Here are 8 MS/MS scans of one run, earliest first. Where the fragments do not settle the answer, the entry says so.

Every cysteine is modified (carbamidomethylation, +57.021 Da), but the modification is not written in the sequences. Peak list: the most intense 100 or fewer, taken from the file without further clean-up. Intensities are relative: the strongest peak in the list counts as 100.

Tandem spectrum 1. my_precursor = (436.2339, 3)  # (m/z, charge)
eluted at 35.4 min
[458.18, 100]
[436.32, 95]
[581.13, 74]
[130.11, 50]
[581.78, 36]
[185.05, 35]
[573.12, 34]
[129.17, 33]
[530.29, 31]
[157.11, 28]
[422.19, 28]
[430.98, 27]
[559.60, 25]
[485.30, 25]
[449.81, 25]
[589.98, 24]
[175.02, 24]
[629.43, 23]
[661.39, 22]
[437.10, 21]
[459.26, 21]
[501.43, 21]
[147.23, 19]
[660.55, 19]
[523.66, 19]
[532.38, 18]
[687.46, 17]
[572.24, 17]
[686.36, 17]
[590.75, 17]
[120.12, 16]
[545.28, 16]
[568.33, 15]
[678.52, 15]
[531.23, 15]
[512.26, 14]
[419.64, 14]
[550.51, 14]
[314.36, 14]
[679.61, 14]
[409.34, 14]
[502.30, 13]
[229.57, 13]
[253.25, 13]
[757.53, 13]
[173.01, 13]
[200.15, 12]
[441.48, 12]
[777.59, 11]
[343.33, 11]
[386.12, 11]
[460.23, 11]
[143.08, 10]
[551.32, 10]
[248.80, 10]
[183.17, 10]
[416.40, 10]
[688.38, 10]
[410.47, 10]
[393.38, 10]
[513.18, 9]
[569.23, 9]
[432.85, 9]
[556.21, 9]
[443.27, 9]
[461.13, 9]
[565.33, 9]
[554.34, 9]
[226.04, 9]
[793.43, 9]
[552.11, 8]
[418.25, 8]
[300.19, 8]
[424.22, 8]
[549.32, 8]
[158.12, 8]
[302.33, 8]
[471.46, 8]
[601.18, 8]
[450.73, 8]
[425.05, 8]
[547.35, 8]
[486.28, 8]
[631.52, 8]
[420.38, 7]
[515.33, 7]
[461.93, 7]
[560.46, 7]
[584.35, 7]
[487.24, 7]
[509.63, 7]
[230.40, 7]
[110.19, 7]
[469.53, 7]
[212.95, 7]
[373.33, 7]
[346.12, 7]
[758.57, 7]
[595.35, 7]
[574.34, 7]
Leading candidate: [Carbamyl]-RADGSVIRFDK
Estimated confidence: 85%
Source protein: Large ribosomal subunit protein uL14 (rplN, A9W4T0)
Protein's organism: Methylorubrum extorquens
Peak assignments:
b10++: 581.13
y1-H2O+: 129.17
b5+: 530.29
b8++: 449.81
b6+: 629.43
y1+: 147.23
b9++: 523.66
imm F: 120.12
y5+: 678.52
y3+: 409.34
b2-H2O+: 253.25
b1+: 200.15
y6+: 777.59
b3+: 386.12
y7++: 432.85
b4+: 443.27
y4+: 565.33
y10++: 554.34
y4-H2O+: 547.35

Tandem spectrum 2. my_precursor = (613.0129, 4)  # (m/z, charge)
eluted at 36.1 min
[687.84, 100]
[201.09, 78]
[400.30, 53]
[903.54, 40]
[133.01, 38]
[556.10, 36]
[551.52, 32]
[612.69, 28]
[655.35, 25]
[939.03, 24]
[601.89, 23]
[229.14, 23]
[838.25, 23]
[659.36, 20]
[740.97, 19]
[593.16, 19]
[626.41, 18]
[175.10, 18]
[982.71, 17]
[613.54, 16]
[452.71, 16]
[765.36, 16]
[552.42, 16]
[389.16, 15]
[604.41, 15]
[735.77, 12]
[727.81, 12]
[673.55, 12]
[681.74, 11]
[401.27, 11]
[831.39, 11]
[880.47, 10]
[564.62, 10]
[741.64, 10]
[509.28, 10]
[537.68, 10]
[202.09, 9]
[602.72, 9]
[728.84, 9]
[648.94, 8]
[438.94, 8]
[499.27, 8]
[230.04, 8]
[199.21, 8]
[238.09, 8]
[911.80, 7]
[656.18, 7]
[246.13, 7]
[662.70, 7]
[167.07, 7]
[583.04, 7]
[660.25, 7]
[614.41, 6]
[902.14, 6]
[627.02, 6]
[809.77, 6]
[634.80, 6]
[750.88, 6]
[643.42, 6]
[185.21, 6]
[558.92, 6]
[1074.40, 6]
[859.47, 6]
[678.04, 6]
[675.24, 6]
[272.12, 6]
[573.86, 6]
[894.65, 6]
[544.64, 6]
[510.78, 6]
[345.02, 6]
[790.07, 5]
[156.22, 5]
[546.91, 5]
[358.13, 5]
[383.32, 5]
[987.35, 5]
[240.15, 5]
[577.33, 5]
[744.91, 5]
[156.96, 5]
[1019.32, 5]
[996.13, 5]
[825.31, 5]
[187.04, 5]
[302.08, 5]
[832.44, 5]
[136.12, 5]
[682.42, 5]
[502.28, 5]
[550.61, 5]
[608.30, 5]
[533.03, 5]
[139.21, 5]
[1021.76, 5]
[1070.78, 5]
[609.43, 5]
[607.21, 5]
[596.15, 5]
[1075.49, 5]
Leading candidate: DICPSAMGYHN[Deamidated]QGHDSYDPKR
Estimated confidence: 85%
Alternative assignments: DICPSAMGYHNQ[Deamidated]GHDSYDPKR (10%)
Peak assignments (first sequence):
y18+++: 687.84
a2+: 201.09
y3+: 400.30
y15++: 903.54
y17+++: 655.35
y16++: 939.03
y10++: 601.89
b2+: 229.14
y14++: 838.25
y11++: 659.36
y16+++ or b6-H2O+: 626.41
y1+: 175.10
y17++: 982.71
y6+: 765.36
b3+: 389.16
y12++: 727.81
y3+ 13C: 401.27
y7+: 880.47
y8++: 509.28
y9++: 537.68
imm Y: 136.12

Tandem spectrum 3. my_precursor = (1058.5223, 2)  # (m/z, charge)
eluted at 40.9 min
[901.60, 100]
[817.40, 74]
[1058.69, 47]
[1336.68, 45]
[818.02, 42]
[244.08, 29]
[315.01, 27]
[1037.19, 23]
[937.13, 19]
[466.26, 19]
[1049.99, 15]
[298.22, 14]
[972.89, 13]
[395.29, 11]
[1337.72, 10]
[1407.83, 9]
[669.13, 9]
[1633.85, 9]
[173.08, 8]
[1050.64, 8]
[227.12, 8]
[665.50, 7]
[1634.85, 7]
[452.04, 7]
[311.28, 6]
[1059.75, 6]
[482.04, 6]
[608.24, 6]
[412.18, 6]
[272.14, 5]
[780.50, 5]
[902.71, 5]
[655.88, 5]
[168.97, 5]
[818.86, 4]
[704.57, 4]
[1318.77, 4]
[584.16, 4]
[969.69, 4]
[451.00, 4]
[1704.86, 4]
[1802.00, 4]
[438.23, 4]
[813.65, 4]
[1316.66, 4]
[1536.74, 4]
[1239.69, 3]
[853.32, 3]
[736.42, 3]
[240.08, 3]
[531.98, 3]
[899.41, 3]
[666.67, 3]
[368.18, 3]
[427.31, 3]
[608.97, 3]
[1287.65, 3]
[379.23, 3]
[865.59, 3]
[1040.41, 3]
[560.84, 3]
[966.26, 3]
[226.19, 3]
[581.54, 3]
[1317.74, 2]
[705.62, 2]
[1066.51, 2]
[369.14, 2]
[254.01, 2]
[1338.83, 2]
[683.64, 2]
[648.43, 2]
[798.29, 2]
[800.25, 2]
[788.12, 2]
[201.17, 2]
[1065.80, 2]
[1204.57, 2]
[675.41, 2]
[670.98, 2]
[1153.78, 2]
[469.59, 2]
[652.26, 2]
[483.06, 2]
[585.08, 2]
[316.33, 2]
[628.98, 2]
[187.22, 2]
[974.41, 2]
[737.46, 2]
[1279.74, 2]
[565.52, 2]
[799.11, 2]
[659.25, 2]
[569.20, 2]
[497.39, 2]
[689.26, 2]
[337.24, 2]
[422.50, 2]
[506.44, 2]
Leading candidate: [Carbamyl]-EAAPAPEAPSSAEEAPAPKPR
Estimated confidence: 85%
Source protein: DUF4167 domain-containing protein (KEC54_04780, A0AAX3WKI0)
Protein's organism: Methylorubrum extorquens
Peak assignments:
y18++: 901.60
y16++: 817.40
y13+: 1336.68
b2+: 244.08
b3+: 315.01
y19++: 937.13
b5-NH3+: 466.26
b3-NH3+: 298.22
y20++: 972.89
y13+ 13C: 1337.72
y14+: 1407.83
y13++: 669.13
y16+: 1633.85
b1+: 173.08
b2-NH3+: 227.12
y6+: 665.50
y16+ 13C: 1634.85
b4+: 412.18
y2+: 272.14
b8+: 780.50
y14++: 704.57
y13-H2O+: 1318.77
y17+: 1704.86
y18+: 1802.00
y15+: 1536.74
y12+: 1239.69
y7+: 736.42
y6+ 13C: 666.67
y8+: 865.59
b2-H2O+: 226.19
y6-NH3+: 648.43
y7+ 13C: 737.46
y4+: 497.39

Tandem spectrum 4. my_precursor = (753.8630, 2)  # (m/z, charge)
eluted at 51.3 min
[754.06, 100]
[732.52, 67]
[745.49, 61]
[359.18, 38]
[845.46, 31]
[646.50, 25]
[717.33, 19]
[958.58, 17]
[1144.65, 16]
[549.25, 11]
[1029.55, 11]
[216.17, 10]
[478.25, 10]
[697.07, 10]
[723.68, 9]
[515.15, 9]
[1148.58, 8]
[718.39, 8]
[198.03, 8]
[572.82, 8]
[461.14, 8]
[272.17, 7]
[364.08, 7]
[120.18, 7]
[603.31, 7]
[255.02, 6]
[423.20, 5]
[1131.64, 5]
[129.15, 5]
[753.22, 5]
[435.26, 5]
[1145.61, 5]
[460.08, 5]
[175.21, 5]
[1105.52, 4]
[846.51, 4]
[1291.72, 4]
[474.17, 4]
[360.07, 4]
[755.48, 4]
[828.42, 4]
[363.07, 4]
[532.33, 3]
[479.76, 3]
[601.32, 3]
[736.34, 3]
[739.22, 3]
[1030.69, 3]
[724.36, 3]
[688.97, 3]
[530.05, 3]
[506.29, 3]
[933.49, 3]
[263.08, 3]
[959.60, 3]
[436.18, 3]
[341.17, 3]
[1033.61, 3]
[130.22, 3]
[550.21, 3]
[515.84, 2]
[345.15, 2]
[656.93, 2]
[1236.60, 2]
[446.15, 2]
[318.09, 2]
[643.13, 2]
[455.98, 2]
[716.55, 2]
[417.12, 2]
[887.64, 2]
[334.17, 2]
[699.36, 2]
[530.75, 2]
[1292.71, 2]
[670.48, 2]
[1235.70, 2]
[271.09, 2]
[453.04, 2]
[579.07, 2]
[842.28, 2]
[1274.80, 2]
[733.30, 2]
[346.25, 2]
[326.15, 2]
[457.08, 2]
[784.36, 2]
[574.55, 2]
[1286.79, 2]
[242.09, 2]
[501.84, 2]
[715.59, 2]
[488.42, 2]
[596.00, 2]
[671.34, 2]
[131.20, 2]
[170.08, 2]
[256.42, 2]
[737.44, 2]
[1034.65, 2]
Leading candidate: [Carbamyl]-ATFDALKNEDSPR
Estimated confidence: 35%
Peak assignments:
y3+: 359.18
y7+: 845.46
y11++: 646.50
y6+: 717.33
y8+: 958.58
y10+: 1144.65
b5+: 549.25
y9+: 1029.55
b2+: 216.17
b4+: 478.25
y12++: 697.07
b10+: 1148.58
y6+ 13C: 718.39
b2-H2O+: 198.03
y10++: 572.82
y2+: 272.17
imm F: 120.18
y5+: 603.31
y10+ 13C: 1145.61
y1+: 175.21
y7+ 13C: 846.51
y11+: 1291.72
y4+: 474.17
y3+ 13C: 360.07
y7-NH3+: 828.42
y9+ 13C: 1030.69
y8+ 13C: 959.60
b9+: 1033.61
b5+ 13C: 550.21
b3-H2O+: 345.15
y6-H2O+: 699.36
y11+ 13C: 1292.71
b11+: 1235.70
b9+ 13C: 1034.65

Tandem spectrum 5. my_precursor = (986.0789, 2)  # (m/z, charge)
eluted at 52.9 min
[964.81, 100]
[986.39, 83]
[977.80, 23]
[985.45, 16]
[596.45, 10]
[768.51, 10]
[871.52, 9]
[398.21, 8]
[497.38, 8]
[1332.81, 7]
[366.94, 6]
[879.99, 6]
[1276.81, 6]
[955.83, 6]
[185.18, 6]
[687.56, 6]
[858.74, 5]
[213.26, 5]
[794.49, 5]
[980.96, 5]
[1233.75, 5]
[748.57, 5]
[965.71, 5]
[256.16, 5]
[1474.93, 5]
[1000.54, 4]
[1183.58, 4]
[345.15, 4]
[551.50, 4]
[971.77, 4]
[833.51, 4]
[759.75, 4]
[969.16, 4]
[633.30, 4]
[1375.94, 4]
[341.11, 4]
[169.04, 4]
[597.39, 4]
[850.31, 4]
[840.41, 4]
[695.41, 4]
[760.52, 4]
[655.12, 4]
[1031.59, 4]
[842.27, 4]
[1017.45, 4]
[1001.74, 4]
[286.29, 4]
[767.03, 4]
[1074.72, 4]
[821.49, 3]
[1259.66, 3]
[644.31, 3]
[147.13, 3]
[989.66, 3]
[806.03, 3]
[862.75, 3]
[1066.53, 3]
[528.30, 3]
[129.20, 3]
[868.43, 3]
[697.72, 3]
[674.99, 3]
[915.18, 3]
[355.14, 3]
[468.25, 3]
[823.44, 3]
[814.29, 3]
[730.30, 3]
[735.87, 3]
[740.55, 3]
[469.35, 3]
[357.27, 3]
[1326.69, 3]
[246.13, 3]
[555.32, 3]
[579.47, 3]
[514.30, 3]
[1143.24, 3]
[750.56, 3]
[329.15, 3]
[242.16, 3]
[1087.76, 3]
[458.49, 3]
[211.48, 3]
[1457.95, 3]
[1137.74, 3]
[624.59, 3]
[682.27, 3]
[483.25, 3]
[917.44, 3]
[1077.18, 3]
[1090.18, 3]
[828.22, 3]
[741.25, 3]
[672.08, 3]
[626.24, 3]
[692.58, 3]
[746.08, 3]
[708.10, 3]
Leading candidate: VLQGVVVSDK[Carbamyl]TDKTIVVK
Estimated confidence: 65%
Alternative assignments: VLQGVVVSDKTDK[Carbamyl]TIVVK (20%)
Source protein: Small ribosomal subunit protein uS17 (rpsQ, A9W4R0)
Protein's organism: Methylorubrum extorquens
Peak assignments (first sequence):
b6+: 596.45
b4+: 398.21
b5+: 497.38
y11+: 1276.81
a2+: 185.18
y6+: 687.56
b2+: 213.26
y13+: 1474.93
y12+: 1375.94
b6+ 13C: 597.39
y9+: 1074.72
y1+: 147.13
y1-H2O+: 129.20
b6-NH3+: 579.47
y4+: 458.49
y13-NH3+: 1457.95

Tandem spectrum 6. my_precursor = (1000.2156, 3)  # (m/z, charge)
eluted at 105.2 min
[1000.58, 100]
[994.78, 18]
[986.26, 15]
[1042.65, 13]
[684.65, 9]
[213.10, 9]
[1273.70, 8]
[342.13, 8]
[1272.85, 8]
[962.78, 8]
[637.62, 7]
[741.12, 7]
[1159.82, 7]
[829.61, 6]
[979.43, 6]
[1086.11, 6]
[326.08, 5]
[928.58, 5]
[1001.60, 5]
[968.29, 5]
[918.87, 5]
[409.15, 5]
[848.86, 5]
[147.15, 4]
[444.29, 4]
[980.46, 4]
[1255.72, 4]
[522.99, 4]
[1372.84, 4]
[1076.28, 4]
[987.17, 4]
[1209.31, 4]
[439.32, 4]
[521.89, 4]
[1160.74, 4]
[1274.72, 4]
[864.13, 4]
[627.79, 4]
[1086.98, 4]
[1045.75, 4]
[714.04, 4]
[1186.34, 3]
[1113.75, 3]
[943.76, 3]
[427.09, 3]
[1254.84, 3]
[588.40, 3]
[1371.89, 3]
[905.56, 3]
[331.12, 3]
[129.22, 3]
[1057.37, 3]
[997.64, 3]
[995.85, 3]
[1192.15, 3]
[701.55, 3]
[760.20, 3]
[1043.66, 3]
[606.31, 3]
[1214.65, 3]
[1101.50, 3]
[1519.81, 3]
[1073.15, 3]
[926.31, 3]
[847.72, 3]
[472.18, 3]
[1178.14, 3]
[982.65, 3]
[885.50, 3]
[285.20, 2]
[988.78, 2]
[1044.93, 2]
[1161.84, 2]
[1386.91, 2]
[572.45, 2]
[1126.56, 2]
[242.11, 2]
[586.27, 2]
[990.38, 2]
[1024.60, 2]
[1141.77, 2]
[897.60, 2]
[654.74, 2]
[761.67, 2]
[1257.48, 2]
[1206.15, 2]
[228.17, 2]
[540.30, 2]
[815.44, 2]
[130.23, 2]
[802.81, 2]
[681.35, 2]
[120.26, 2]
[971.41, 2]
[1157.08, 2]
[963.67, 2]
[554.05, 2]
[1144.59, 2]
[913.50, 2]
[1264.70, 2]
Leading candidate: [Carbamyl]-ALGGIKDMGGVPDLLFVIDTNKEQLAIK
Estimated confidence: 70%
Peak assignments:
b11+: 1042.65
b14++: 684.65
b4+: 342.13
y11+: 1272.85
b15++: 741.12
y10+: 1159.82
y7+: 829.61
y17++: 979.43
y1+: 147.15
y4+: 444.29
y9++: 522.99
b11++: 521.89
y10+ 13C: 1160.74
y8+: 943.76
y12+: 1371.89
y1-H2O+: 129.22
y19++: 1057.37
y6+: 701.55
y13++: 760.20
b11+ 13C: 1043.66
b3+: 285.20
y5+: 572.45
b11-H2O+: 1024.60
b2+: 228.17
imm F: 120.26

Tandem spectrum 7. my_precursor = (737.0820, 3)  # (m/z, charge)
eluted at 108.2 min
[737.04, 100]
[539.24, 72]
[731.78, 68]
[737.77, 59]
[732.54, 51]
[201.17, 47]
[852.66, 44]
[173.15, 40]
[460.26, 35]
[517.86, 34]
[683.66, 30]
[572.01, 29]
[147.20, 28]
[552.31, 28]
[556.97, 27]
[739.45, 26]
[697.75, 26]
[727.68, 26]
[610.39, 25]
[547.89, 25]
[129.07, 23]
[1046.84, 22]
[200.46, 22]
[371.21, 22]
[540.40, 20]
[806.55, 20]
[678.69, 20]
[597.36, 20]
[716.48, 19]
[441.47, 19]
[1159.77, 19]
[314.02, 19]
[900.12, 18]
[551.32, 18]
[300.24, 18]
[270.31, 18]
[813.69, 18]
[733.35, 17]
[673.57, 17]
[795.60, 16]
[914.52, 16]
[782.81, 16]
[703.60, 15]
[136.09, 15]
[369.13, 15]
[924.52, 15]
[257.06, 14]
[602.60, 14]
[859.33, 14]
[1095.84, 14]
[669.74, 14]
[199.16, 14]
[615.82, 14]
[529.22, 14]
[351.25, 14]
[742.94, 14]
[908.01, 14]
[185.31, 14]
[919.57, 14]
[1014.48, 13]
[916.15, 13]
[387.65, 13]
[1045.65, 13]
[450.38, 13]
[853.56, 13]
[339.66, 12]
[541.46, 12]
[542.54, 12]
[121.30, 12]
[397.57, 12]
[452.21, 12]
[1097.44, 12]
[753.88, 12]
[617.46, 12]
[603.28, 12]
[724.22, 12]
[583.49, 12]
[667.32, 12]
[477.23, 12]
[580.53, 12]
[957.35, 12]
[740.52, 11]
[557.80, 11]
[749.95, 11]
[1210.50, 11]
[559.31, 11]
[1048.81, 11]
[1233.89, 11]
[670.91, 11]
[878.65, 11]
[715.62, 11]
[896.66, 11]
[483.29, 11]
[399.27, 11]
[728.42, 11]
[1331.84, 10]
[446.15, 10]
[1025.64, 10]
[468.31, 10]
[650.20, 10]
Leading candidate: SLVSVESLAGAVATALEAPGPLR with an M+1 precursor
Estimated confidence: 99%
Peak assignments:
y5+: 539.24
b2+: 201.17
y8+: 852.66
a2+: 173.15
y7+: 739.45
y15++: 697.75
y6+: 610.39
y5+ 13C: 540.40
b6-H2O+: 597.36
b3+: 300.24
y5++ or y2-H2O+: 270.31
y8+ 13C: 853.56
y16++: 753.88
y7+ 13C: 740.52
b5-H2O+: 468.31

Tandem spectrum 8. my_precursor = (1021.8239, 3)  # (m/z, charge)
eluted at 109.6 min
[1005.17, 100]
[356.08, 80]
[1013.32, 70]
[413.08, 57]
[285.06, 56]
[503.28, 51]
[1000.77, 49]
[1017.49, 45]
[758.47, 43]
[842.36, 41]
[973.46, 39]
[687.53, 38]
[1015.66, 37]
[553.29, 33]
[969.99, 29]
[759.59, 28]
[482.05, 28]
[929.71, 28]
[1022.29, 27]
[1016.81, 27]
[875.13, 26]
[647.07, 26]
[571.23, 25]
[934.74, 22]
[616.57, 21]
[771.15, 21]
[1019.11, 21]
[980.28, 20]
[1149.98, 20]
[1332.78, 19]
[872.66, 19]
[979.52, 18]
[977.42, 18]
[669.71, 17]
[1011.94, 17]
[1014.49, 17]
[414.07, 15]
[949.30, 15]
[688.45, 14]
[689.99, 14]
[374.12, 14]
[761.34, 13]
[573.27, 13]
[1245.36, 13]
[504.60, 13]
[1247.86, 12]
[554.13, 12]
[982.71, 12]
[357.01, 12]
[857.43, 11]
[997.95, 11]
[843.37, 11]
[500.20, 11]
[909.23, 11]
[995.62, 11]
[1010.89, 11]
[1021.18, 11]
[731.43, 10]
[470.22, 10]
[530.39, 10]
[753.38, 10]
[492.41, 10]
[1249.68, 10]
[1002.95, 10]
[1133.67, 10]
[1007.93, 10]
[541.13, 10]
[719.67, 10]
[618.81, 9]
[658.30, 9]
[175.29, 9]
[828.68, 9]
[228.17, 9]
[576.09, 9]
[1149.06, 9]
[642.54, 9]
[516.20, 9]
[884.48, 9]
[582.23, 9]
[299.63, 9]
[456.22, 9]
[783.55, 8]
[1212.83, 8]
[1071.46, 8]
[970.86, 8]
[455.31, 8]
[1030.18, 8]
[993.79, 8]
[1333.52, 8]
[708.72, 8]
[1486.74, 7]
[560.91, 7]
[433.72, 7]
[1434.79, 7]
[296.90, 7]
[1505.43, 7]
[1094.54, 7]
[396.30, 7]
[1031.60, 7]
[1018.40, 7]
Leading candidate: [Formyl]-AQGAGSASTTSLDDGIVATAETCLAAIEQAR
Estimated confidence: 90%
Peak assignments:
b4+: 356.08
b5+: 413.08
b3+: 285.06
y4+: 503.28
y7+: 758.47
b10-H2O+: 842.36
y6+: 687.53
b7-H2O+: 553.29
b7+: 571.23
y12+: 1332.78
b5+ 13C: 414.07
y6+ 13C: 688.45
y3+: 374.12
b7-H2O+ 13C: 554.13
b4+ 13C: 357.01
b19-H2O++: 857.43
b10-H2O+ 13C: 843.37
b6+: 500.20
y19++: 1002.95
b8+: 658.30
y1+: 175.29
b2+ or y2-H2O+: 228.17
y19-H2O++: 993.79
y14-H2O+: 1486.74
b5-NH3+: 396.30
y9+: 1031.60

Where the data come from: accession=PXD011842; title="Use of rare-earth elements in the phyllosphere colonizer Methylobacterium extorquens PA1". The sample under study is from Methylorubrum extorquens PA1. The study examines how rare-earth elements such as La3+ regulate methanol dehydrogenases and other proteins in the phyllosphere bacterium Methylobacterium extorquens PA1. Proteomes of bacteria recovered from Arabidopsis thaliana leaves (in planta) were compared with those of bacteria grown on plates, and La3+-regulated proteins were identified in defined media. Conditions of this sample: strain: PA1; material: bacterial cells. The enzyme used for digestion was trypsin. Mass spectrometer: Orbitrap Fusion. Fragmentation method: HCD. Fragment m/z values are accurate only to about 0.5.